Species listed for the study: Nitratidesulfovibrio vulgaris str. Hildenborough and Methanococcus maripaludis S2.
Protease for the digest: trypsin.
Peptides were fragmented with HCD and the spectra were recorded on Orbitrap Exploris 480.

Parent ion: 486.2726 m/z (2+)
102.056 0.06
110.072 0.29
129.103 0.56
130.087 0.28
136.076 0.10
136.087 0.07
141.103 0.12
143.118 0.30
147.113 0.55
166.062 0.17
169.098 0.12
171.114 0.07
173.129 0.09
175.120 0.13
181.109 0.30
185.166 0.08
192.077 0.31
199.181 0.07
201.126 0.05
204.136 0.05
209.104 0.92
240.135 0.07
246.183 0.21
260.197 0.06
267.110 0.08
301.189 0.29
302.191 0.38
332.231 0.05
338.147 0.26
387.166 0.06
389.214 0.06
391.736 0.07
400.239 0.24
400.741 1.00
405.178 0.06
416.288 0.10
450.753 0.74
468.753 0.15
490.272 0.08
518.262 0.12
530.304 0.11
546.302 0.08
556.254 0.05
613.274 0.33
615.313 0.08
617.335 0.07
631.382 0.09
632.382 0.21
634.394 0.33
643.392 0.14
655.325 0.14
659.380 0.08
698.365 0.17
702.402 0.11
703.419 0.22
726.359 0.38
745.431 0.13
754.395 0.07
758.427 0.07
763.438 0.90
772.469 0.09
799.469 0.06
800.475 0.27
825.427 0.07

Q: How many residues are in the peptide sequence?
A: Peptide length = 9 residues.

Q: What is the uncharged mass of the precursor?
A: M = (m/z − 1.00728) × 2 = 970.531 Da.

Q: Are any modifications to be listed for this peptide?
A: The answer is no.

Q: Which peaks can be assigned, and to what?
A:
102.056	E immonium
110.072	H immonium
129.103	y1-H2O
130.087	y1-NH3
143.118	int. GL-CO
147.113	y1
171.114	int. GL
181.109	a2
209.104	b2
246.183	y2
267.110	int. HE
338.147	b3
405.178	int. EFAG
416.288	y4
450.753	y8 2+
556.254	b5
613.274	b6
634.394	y6
698.365	a7
726.359	b7
745.431	y7-H2O
763.438	y7
825.427	b8

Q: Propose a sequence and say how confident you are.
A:
1. AHEFAGLVK [99%]

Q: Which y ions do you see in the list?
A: y1, y2, y4, y6, y7 and y8.